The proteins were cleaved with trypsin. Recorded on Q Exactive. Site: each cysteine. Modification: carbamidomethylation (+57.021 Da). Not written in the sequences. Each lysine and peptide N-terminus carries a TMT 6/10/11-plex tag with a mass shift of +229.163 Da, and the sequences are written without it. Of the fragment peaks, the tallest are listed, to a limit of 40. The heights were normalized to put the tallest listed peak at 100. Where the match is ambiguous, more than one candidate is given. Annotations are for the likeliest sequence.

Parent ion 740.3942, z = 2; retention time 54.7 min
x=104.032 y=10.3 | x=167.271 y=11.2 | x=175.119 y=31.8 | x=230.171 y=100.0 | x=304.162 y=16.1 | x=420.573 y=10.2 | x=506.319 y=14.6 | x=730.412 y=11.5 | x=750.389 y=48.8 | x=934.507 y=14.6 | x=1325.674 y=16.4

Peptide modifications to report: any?
No, there is none to report.

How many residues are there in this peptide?
A total of 10 residues.

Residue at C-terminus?
Arginine, symbol R.

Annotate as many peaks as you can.
230.171 -> cleaved tag; 750.389 -> b4; 175.119 -> y1; 304.162 -> y2; 506.319 -> b2; 934.507 -> b6; 730.412 -> y6

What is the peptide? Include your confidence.
YLEDLAIEER
Probability correct: 99%

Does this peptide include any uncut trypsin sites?
No site was missed.

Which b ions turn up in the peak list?
b2, b4 and b6.

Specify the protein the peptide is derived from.
pancreatic elastase (cela1.1, A3KPY8), residues 20 to 29 (shared; other genes: 2).

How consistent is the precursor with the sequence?
The theoretical value, m/z 740.3983, yields a relative error of -5.5 ppm.